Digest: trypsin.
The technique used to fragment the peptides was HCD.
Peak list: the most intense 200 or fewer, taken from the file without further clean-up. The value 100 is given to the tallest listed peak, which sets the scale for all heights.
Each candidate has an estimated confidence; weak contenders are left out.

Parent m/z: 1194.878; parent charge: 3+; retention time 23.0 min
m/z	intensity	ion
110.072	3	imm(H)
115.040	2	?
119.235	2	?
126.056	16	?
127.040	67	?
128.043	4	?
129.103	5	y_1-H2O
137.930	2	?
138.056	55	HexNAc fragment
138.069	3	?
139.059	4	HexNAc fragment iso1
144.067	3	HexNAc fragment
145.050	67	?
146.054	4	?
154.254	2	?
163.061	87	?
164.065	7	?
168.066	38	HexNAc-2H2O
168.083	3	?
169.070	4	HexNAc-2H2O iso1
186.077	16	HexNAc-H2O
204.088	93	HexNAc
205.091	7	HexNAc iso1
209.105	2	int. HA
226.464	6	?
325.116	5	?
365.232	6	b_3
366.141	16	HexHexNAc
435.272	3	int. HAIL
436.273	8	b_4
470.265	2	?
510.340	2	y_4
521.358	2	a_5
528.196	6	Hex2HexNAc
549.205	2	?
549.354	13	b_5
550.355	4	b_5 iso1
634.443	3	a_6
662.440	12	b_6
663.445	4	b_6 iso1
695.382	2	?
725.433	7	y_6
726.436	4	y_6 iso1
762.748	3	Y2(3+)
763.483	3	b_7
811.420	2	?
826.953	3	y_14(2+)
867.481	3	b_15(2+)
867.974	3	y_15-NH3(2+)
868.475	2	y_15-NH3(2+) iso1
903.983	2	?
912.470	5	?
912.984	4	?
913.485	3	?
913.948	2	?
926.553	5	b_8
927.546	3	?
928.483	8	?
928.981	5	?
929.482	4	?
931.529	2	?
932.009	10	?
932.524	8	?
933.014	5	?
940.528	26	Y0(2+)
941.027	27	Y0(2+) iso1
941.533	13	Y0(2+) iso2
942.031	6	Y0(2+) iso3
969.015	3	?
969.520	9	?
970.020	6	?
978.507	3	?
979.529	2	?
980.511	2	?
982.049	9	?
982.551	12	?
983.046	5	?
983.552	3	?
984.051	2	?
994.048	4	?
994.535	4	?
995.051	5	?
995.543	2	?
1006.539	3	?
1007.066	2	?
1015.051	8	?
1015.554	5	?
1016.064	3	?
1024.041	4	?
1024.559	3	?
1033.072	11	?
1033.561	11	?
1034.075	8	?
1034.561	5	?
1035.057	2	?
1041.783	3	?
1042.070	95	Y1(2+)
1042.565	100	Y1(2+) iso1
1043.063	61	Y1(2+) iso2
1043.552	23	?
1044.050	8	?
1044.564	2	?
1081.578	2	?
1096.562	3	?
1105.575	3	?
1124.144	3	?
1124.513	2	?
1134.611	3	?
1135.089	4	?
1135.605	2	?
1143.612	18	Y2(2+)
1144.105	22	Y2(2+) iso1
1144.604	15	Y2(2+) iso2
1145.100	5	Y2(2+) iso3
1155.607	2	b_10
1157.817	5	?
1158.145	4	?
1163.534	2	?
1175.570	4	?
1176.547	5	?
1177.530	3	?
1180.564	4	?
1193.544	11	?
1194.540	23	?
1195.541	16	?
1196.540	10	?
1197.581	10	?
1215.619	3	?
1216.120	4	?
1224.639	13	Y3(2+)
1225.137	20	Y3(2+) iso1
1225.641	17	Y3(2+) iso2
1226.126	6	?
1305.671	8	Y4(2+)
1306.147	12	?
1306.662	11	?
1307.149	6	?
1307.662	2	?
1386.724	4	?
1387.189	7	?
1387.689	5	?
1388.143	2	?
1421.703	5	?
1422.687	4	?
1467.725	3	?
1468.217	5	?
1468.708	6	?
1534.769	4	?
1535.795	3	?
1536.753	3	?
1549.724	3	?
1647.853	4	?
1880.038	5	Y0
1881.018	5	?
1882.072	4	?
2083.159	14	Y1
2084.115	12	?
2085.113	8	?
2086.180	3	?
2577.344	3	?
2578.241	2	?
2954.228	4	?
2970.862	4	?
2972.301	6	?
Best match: KVHAILTYN[+1702.5813]DTNHLIK
ID confidence: high
Modified residues: an N-glycan of composition HexNAc2Hex8 on N9
Chemical formula: C149H244N26O74
Calculated monoisotopic mass: 3581.6129 Da
Backbone bonds with an ion: 10 of 15